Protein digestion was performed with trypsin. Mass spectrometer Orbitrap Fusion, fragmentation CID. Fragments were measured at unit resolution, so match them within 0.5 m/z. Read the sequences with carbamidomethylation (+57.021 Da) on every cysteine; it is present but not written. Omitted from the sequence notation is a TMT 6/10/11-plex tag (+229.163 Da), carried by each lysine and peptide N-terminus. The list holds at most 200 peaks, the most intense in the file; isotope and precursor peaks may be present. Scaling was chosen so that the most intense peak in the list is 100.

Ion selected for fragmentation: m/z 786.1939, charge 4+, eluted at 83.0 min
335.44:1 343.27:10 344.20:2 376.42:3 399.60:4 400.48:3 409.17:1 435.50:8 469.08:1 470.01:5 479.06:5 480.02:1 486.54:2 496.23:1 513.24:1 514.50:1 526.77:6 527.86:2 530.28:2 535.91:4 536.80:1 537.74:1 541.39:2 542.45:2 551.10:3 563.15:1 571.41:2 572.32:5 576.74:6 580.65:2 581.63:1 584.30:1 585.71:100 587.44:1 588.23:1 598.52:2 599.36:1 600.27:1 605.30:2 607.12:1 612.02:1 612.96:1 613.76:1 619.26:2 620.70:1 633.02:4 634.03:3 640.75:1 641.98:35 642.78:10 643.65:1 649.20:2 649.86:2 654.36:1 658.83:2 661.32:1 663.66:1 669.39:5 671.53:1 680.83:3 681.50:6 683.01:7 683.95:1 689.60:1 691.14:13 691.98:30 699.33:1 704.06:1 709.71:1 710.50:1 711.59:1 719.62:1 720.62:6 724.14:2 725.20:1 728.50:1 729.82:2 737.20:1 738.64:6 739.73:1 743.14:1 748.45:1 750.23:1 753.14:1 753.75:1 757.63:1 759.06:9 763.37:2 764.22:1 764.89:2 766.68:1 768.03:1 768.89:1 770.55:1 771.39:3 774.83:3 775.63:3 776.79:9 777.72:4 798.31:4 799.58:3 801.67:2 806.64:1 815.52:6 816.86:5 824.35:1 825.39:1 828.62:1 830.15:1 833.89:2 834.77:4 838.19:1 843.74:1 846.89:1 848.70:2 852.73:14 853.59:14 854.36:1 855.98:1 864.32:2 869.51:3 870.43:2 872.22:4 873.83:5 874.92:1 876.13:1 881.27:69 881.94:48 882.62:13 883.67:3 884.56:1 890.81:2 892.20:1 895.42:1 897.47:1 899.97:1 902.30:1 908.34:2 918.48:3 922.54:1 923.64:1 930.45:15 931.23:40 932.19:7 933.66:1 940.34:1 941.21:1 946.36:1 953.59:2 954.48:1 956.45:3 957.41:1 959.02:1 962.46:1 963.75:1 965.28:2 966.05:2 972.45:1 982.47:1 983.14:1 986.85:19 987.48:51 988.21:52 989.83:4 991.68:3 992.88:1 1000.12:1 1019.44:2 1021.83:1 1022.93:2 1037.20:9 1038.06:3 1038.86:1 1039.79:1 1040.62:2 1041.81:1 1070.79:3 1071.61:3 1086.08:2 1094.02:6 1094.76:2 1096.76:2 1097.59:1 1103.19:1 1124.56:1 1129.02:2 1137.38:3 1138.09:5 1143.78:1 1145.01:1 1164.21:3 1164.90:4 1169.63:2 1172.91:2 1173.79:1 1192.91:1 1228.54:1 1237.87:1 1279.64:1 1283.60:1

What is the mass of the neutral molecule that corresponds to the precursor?
By the relation M = (m/z − 1.00728) × 4, M is 3140.746 Da.

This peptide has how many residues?
27 residues in total.

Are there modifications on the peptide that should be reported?
No, none to report.

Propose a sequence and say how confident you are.
IPTGAEASNVLVGEVDFLERPIIAFVR
P(correct): 0.99
Alternative assignments: none

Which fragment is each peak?
343.27	b_1
435.50	b_7²⁺
541.39	b_3
641.98	b_11²⁺
669.39	b_5
815.52	y_7
852.73	y_14²⁺
869.51	b_7
870.43	b_7 iso1
881.27	y_15²⁺
882.62	b_16-H2O²⁺
930.45	y_16²⁺
956.45	b_8
957.41	b_8 iso1
987.48	y_17²⁺
1137.38	y_20²⁺

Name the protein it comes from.
Sodium bicarbonate cotransporter 3 (SLC4A7, Q9Y6M7), residues 422 to 448.

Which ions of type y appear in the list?
y7, y14, y15, y16, y17 and y20.

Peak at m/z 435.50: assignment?
It is b_7²⁺ at m/z 435.50: the first 7 residues (IPTGAEA), charge 2+.